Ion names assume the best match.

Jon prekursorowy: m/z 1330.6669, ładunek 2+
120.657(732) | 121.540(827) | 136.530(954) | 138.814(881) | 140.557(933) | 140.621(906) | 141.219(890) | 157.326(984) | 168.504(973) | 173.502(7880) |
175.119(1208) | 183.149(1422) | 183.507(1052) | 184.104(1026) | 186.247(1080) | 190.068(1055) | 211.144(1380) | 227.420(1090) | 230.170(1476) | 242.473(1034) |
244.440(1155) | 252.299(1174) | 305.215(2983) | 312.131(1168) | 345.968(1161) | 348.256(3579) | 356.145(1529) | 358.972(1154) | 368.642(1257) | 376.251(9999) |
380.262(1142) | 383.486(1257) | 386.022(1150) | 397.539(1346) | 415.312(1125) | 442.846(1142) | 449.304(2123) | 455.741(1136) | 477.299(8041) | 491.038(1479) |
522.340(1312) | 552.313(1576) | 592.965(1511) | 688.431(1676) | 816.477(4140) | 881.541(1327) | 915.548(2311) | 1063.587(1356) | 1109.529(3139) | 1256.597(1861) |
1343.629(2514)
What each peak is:
175.119 y1 +R
552.313 y4 +TYL
1109.529 y9
1256.597 y10 +F
1343.629 y11 +S
376.251 b1 +(tmtpro)-A
477.299 b2 +T
816.477 b5 +PIE
915.548 b6 +V
348.256 a1
449.304 a2
183.149 internal PI-CO
211.144 internal PI
356.145 internal PEE
305.215 tag ion
Sequence: (tmtpro)-ATPIEVLC(cam)ESFPEEMATYLR [0.90]
Modified residues: a TMTpro tag on the N-terminus and carbamidomethylation on C8
Chemical formula: C112[13C]7H187N25[15N]2O37S2
Mass error: -0.2 ppm
Bond coverage: 9 of 19
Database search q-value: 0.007
From protein: Casein kinase I isoform gamma-2 (Csnk1g2, Q62762)
Protein positions: 273-292
Residues the ladder does not order: P3-E5, L7-E9, P12-A16, T17-L19

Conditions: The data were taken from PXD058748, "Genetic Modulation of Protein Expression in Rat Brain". The sample was taken from Rattus norvegicus. Recorded for this sample: material: whole brain. The protease here was trypsin. Spectra from Orbitrap Fusion, fragmentation method HCD.